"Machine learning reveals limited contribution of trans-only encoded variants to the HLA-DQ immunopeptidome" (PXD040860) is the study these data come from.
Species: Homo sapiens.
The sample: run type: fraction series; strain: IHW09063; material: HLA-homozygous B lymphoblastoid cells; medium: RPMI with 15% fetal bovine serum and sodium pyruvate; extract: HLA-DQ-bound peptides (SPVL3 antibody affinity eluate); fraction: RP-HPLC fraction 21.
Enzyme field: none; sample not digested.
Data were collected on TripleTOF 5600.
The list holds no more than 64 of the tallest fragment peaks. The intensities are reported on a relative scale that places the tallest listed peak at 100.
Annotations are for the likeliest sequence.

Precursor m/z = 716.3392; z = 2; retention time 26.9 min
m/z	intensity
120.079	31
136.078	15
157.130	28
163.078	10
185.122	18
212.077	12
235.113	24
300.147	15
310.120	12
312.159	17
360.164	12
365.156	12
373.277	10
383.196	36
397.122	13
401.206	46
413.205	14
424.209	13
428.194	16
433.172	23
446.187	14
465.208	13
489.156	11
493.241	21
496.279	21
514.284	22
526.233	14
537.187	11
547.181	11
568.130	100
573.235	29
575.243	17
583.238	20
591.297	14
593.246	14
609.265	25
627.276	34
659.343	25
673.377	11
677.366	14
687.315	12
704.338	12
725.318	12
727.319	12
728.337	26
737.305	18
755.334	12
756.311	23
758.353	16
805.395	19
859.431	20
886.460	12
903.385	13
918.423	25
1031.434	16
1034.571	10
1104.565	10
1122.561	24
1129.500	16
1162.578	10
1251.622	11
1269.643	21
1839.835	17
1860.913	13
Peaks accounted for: y_2 at 163.08, y_5 at 526.23, y_6 at 627.28, y_7 at 755.33, y_8 at 918.42, y_9 at 1031.43, b_2 at 185.12, b_3 at 300.15, b_4 at 401.21, b_5 at 514.28, b_6 at 677.37, b_7 at 805.40, b_10 at 1122.56, b_11 at 1269.64, y_6-18 at 609.27, y_7-18 at 737.31, b_4-18 at 383.20, b_5-18 at 496.28, b_6-18 at 659.34, b_10-18 at 1104.57, b_11-18 at 1251.62, a_2 at 157.13, int. QTTD at 446.19, int. TTDF at 465.21, int. DTIY at 493.24, imm F at 120.08, imm Y at 136.08
Suggested sequence: AIDTIYQTTDFSG (near certain)
Formula: C63H94N14O24 | Bonds covered: 9 of 12 | Protein: Disintegrin and metalloproteinase domain-containing protein 10 (ADAM10, O14672) | Protein positions: 252-264 | Stretches of unproven order: A1-I2, T9-D10, S12-G13